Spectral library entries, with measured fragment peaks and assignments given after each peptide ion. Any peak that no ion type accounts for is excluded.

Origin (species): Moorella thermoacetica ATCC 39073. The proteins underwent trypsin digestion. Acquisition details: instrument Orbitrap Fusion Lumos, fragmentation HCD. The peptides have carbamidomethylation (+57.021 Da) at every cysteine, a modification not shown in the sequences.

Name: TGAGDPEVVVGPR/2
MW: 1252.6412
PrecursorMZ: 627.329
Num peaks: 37
129.066 3 int. GA
131.082 6 a(2)
141.066 1 b(2)-H2O
159.077 25 b(2)
175.119 3 y(1)
186.087 1 int. GAG
199.108 3 int. PE-CO
212.103 3 b(3)-H2O
227.103 7 int. PE
230.114 8 b(3)
244.093 7 int. AGD
255.145 2 y(2)-NH3
269.126 2 b(4)-H2O
272.171 2 y(2)
287.135 3 b(4)
301.114 6 int. GAGD
312.167 4 y(3)-NH3
326.171 7 int. PEV
329.194 10 y(3)
384.151 5 b(5)-H2O
402.162 12 b(5)
411.237 2 y(4)-NH3
417.746 1 y(8)-H2O^2+
425.240 4 int. PEVV
426.751 10 y(8)^2+
428.262 9 y(4)
524.311 2 int. PEVVV
527.330 12 y(5)
618.323 2 p-H2O^2+
727.330 1 b(8)
755.442 8 y(7)
835.471 2 y(8)-NH3
852.495 100 y(8)
967.523 6 y(9)
1024.545 14 y(10)
1095.583 4 y(11)
1152.599 2 y(12)
Est. probability: 0.99